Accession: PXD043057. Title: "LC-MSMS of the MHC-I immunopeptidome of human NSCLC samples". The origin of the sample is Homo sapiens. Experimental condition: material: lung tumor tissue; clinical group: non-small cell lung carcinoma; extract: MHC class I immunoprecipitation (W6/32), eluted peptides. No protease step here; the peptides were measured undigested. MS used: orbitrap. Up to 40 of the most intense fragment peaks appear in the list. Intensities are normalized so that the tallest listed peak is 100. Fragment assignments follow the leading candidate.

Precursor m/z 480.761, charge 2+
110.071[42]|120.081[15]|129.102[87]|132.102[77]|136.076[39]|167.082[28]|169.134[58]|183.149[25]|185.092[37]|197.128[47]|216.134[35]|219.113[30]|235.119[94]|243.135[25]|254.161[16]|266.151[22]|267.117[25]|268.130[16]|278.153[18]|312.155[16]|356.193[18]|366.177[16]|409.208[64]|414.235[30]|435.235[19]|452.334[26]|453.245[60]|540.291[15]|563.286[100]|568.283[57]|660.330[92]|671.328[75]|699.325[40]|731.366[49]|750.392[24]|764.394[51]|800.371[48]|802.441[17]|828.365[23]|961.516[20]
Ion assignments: 132.102 y_1 +L | 356.193 y_3 +HS | 453.245 y_4 +P | 764.394 y_7 +PVD | 197.128 b_2 +VP | 435.235 y_4-18 | 169.134 a_2 | 312.155 internal PVD | 409.208 internal PPVD | 110.071 H immonium
First choice: VPPVDPHSL
ID confidence: 0.99
Molecular formula: C44H69N11O13
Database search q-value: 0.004